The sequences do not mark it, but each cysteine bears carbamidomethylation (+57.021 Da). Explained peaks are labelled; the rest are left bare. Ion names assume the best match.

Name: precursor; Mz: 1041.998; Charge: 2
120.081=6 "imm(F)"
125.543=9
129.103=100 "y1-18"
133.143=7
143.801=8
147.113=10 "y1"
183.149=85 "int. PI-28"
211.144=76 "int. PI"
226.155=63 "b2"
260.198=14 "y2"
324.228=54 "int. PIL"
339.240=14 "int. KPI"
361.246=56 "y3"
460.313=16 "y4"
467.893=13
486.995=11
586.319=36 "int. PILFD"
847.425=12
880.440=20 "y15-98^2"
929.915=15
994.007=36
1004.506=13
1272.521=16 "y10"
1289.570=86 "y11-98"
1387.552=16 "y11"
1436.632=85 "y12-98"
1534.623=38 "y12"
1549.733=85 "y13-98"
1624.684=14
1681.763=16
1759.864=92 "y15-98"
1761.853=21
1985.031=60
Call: PKPILFDEES(ph)EEEVTLK
Probability: 90%
Mods: phosphorylation on S10 | Matched intensity: 81% | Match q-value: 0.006 | Protein: Protein KRI1 homolog (LOC113501963, A0A7E5WEH8) | Position in protein: 2-18 | Measured neutral mass: 2081.981 Da | Order not fixed by the main ion series: P1-K2, P3-L5, E8-E13

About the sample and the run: The study covers Spodoptera frugiperda and Trichoplusia ni. Conditions of this sample: strain: High Five; material: cells; extract: tryptic peptides, high pH reversed-phase prefractionated; method: MaxQuant Andromeda peak list, HCD FTMS. The protein sample was treated with trypsin for digestion. Processing: isotope clusters collapsed and converted to charge 1; other peaks left as measured.